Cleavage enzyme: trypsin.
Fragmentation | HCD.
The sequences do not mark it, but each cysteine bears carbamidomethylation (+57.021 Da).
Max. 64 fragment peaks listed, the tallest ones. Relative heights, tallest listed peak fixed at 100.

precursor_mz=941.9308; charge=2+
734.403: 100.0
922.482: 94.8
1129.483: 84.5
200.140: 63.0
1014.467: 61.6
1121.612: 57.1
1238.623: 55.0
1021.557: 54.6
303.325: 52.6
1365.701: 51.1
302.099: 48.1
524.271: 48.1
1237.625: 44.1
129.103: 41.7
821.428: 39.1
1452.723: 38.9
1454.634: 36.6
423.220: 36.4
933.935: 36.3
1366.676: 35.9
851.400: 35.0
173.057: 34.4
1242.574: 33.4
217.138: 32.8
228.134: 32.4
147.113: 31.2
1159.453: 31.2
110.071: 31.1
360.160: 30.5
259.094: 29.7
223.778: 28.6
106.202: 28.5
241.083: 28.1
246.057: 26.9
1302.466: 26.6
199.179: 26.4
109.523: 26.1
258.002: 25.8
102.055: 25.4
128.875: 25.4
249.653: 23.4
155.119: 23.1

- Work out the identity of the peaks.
  m/z 102.06: immonium E
m/z 129.10: y1-18
m/z 147.11: y1
m/z 173.06: b2
m/z 302.10: b3
m/z 423.22: y3
m/z 524.27: y4
m/z 734.40: y6
m/z 821.43: y7
m/z 922.48: y8
m/z 1021.56: y9
m/z 1237.63: y11
m/z 1238.62: y11 isotope
m/z 1365.70: y13
m/z 1452.72: y14

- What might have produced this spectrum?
  1) GDEESGADTVTSPITFEK (0.99)

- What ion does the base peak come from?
  m/z: 734.403 | Ion: y6 | Description: the last 6 residues (PITFEK), charge 1+

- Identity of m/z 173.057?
  Assignment for m/z 173.057: b2, i.e. the first 2 residues (GD), charge 1+.